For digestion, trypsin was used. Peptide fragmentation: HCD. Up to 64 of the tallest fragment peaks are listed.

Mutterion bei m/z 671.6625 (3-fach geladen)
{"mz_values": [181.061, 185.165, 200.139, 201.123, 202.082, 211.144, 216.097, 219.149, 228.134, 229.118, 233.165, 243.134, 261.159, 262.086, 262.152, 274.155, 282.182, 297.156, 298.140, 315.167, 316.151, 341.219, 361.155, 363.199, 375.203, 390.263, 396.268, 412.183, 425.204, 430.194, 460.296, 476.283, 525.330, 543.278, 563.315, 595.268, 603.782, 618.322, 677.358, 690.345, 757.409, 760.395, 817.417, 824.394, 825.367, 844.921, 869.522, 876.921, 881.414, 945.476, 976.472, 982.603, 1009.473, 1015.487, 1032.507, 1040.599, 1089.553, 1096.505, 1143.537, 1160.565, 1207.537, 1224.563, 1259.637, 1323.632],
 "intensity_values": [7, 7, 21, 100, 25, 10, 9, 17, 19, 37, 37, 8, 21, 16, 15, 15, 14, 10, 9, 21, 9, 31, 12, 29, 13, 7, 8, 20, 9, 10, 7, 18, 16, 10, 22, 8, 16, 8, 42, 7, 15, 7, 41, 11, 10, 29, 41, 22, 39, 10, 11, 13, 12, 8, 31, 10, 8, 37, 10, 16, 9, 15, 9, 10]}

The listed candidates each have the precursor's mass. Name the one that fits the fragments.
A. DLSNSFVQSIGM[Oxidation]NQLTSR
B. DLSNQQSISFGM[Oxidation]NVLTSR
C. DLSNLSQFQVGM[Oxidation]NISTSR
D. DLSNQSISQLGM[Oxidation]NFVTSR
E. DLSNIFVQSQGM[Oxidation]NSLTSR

DLSNIFVQSQGM[Oxidation]NSLTSR, candidate E.

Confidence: 99%
Ion assignments: 201.123: a2+ | 677.358: y6+ | 817.417: y8-CH4SO+ | 881.414: y8+ | 229.118: b2+ | 233.165: IF-CO internal | 1096.505: y10+ | 1032.507: y10-CH4SO+ | 363.199: y3+ | 202.082: SN internal | 563.315: y5+ | 200.139: NI-CO internal | 315.167: LSN internal | 261.159: IF internal | 412.183: b4-H2O+ | 228.134: NI internal | 476.283: y4+ | 603.782: y11-H2O++ | 262.086: M[Oxidation]N internal | 1160.565: y11-CH4SO+ | 262.152: y2+ | 1224.563: y11+ | 375.203: NIF internal | 1009.473: y9+ | 824.394: y7+ | 430.194: b4+ | 543.278: b5+ | 297.156: LSN-H2O internal | 945.476: y9-CH4SO+ | 1323.632: y12+ | 1207.537: y11-NH3+ | 316.151: b3+ | 298.140: b3-H2O+ | 216.097: QS internal | 1259.637: y12-CH4SO+ | 690.345: b6+ | 760.395: y7-CH4SO+